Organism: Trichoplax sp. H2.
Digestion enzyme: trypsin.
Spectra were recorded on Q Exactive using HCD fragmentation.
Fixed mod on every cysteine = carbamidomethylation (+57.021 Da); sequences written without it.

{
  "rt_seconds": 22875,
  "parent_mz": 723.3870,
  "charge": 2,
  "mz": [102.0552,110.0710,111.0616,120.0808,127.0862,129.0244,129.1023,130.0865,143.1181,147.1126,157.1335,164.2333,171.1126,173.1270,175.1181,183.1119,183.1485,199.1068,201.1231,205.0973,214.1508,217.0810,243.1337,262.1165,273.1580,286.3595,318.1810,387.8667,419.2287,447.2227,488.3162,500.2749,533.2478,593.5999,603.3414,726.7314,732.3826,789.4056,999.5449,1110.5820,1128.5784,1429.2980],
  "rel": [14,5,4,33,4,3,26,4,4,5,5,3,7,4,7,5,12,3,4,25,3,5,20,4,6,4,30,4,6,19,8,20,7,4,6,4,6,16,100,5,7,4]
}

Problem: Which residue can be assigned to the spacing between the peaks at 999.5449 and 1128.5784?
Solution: Peak-to-peak difference 129.0335; matches glutamate (E), residue mass 129.0426.

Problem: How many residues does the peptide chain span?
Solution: Residues: 13.

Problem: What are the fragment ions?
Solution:
| m/z | ion |
|---|---|
| 175.1181 | y1 +R |
| 488.3162 | y4 +TVL |
| 603.3414 | y5 +D |
| 732.3826 | y6 +E |
| 789.4056 | y7 +G |
| 999.5449 | y9 +PL |
| 500.2749 | y9(2+) |
| 1128.5784 | y10 +E |
| 205.0973 | b2 +FG |
| 318.1810 | b3 +L |
| 447.2227 | b4 +E |
| 1110.5820 | y10-18 |
| 419.2287 | a4 |
| 143.1181 | int(GL-28) |
| 171.1126 | int(GL) |
| 173.1270 | int(TV-28) |
| 183.1119 | int(TV-18) |
| 201.1231 | int(TV) |
| 217.0810 | int(DT) |
| 243.1337 | int(LE) |
| 102.0552 | Imm-E |
| 120.0808 | Imm-F |

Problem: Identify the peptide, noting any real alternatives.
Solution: FGLEPLGEDTVLR (99%)

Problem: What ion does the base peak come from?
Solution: m/z 999.5449 is assigned as y9, that is, the last 9 residues (PLGEDTVLR), charge 1+.

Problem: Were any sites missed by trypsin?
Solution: Zero.

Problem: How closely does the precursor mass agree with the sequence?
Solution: With a calculated m/z of 723.3854, the error comes to +2.2 ppm.

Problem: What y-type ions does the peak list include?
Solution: y1, y4, y5, y6, y7, y9 and y10.